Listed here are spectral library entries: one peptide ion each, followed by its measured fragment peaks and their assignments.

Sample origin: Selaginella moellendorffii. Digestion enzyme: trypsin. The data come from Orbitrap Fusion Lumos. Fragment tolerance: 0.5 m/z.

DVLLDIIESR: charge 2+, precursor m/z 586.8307
Peak: 578.2 / 100 [precursor-H2O^2+], Peak: 732.6 / 100 [y6], Peak: 845.8 / 69 [y7], Peak: 420.6 / 65
Peak: 958.8 / 56 [y8], Peak: 480.1 / 56 [y8^2+], Peak: 733.6 / 56 [y6 iso1], Peak: 669.5 / 54 [b6]
Peak: 782.7 / 52 [b7], Peak: 959.8 / 51, Peak: 846.7 / 51, Peak: 504.4 / 50 [y4]
Peak: 391.4 / 41 [y3], Peak: 525.6 / 39, Peak: 765.6 / 39, Peak: 579.0 / 39
Peak: 441.4 / 38 [b4], Peak: 569.4 / 37, Peak: 670.6 / 35, Peak: 328.4 / 34 [b3]
Peak: 556.5 / 34 [b5], Peak: 575.4 / 34, Peak: 766.6 / 31, Peak: 497.6 / 30
Peak: 783.7 / 29 [b7 iso1], Peak: 668.8 / 29, Peak: 574.5 / 28, Peak: 839.8 / 28
Peak: 617.6 / 28 [y5], Peak: 577.3 / 26, Peak: 911.7 / 24 [b8], Peak: 442.4 / 21
Peak: 708.6 / 21, Peak: 894.6 / 21, Peak: 505.5 / 20 [y4 iso1], Peak: 456.0 / 20
Peak: 568.7 / 20, Peak: 709.6 / 20, Peak: 912.8 / 20, Peak: 960.8 / 20
Conf.: almost certain

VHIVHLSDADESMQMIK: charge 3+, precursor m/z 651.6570
Peak: 859.3 / 100 [y15^2+], Peak: 904.3 / 50 [b16^2+], Peak: 619.0 / 43 [y16^3+ or y11-H2O^2+], Peak: 544.6 / 40 [b10^2+]
Peak: 609.1 / 39 [b11^2+], Peak: 847.8 / 33 [b15^2+], Peak: 905.5 / 33, Peak: 860.2 / 31
Peak: 565.0 / 31, Peak: 737.5 / 30 [y6], Peak: 828.6 / 28, Peak: 782.2 / 25 [b14^2+]
Peak: 487.1 / 25 [b9^2+], Peak: 981.7 / 24 [y8], Peak: 639.8 / 21, Peak: 451.6 / 21 [b8^2+]
Peak: 866.6 / 20 [y7], Peak: 802.7 / 20 [y14^2+], Peak: 643.6 / 19 [b12-H2O^2+], Peak: 642.8 / 19
Peak: 808.0 / 18, Peak: 586.6 / 16 [b5], Peak: 753.3 / 16 [y13^2+], Peak: 848.6 / 15
Peak: 738.5 / 15 [y6 iso1], Peak: 640.6 / 14, Peak: 620.1 / 14, Peak: 850.7 / 14
Peak: 829.2 / 12, Peak: 867.6 / 12 [y7 iso1], Peak: 743.8 / 12, Peak: 982.7 / 12 [y8 iso1]
Peak: 1254.8 / 12 [y11], Peak: 350.4 / 12 [b3], Peak: 849.9 / 11, Peak: 1052.7 / 11 [y9]
Peak: 634.6 / 11, Peak: 633.7 / 11, Peak: 1167.7 / 11 [y10], Peak: 519.4 / 10 [y4]
Conf.: almost certain